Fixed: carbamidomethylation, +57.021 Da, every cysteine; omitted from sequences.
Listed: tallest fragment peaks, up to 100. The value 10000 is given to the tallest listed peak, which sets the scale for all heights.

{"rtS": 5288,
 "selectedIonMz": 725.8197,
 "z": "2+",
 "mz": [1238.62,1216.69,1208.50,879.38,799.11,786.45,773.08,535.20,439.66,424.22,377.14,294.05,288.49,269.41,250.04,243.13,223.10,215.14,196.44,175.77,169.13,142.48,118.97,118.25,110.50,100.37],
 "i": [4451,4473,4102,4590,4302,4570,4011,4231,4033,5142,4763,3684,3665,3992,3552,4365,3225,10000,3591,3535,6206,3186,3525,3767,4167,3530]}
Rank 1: ELTDNFCFYNK, probability 0.60
Measured neutral mass: 1449.625 Da
Annotation:
m/z 215.14: a2
m/z 424.22: y3
m/z 243.13: b2
m/z 1208.50: y9

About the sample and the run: The sample comes from Sparus aurata. Sample conditions: material: skin mucus; treatment: hypoxia. The proteins underwent trypsin digestion. The experiment used Q Exactive as its mass spectrometer.